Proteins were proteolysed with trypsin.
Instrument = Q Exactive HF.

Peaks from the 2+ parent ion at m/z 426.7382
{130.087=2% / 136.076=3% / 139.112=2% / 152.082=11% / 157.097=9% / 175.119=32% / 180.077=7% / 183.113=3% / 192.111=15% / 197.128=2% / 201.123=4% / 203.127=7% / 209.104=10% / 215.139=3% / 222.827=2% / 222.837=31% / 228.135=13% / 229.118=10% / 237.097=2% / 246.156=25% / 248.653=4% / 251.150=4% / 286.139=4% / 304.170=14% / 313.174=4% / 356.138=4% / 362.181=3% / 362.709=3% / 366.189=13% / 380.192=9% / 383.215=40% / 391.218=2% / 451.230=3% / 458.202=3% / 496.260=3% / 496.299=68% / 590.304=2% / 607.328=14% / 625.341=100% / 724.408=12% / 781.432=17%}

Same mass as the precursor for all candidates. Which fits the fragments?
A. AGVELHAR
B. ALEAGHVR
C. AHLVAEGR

Answer: A
Matched b and y ions stand at 12 for A, 3 for B and 4 for C.

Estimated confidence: firm
Matched peaks: 157.097 [GV internal] | 175.119 [y1] | 201.123 [VE-CO internal] | 209.104 [HA internal] | 228.135 [b3] | 229.118 [VE internal] | 246.156 [y2] | 248.653 [y4²⁺] | 251.150 [LH internal] | 286.139 [GVE internal] | 304.170 [y5-H2O²⁺] | 313.174 [y5²⁺] | 362.181 [ELH-H2O internal] | 362.709 [y6²⁺] | 366.189 [y3-NH3] | 380.192 [ELH internal] | 383.215 [y3] | 391.218 [y7²⁺] | 451.230 [ELHA internal] | 496.299 [y4] | 625.341 [y5] | 724.408 [y6] | 781.432 [y7]